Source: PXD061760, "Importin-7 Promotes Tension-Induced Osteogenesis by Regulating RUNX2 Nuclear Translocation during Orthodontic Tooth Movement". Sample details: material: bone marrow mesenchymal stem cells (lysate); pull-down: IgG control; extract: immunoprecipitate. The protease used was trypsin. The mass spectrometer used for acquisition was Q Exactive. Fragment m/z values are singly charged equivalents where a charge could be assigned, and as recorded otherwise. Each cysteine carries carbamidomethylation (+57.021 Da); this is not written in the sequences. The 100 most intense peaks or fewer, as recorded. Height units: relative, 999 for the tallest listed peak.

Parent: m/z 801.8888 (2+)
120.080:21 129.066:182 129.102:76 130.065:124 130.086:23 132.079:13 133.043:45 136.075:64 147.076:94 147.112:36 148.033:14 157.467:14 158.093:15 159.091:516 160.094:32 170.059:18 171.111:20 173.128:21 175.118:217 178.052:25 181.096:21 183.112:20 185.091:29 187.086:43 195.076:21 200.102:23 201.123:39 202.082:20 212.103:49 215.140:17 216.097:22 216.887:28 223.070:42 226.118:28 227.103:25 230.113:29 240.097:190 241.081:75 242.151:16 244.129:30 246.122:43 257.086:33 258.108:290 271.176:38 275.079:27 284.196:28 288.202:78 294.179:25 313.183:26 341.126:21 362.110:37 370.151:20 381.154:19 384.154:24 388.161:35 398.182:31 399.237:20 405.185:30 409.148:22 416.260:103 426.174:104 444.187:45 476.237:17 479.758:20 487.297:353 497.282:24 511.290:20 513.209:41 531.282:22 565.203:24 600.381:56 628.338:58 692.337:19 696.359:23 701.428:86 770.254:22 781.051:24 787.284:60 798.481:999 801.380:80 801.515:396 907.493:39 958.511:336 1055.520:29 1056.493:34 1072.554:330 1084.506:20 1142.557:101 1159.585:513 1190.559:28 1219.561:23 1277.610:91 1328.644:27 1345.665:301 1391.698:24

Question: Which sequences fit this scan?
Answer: EQWSNCPTIAQIR
Certainty: 99%

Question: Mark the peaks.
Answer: 133.043 is immonium C(cam) | 158.093 is y1-NH3 | 159.091 is immonium W | 160.094 is immonium W isotope | 175.118 is y1 | 200.102 is int AQ | 202.082 is int SN | 215.140 is int TI | 230.113 is a2 | 240.097 is b2-H2O | 241.081 is b2-NH3 | 242.151 is int QI | 258.108 is b2 | 271.176 is y2-NH3 | 275.079 is int NC | 288.202 is y2 | 362.110 is int SNC | 370.151 is int WSN-H2O | 388.161 is int WSN | 399.237 is y3-NH3 | 416.260 is y3 | 426.174 is b3-H2O | 444.187 is b3 | 479.758 is y8++ | 487.297 is y4 | 513.209 is b4-H2O | 600.381 is y5 | 701.428 is y6 | 787.284 is b6-H2O | 798.481 is y7 | 958.511 is y8 | 1055.520 is y9-NH3 | 1072.554 is y9 | 1142.557 is y10-NH3 | 1159.585 is y10 | 1328.644 is y11-NH3 | 1345.665 is y11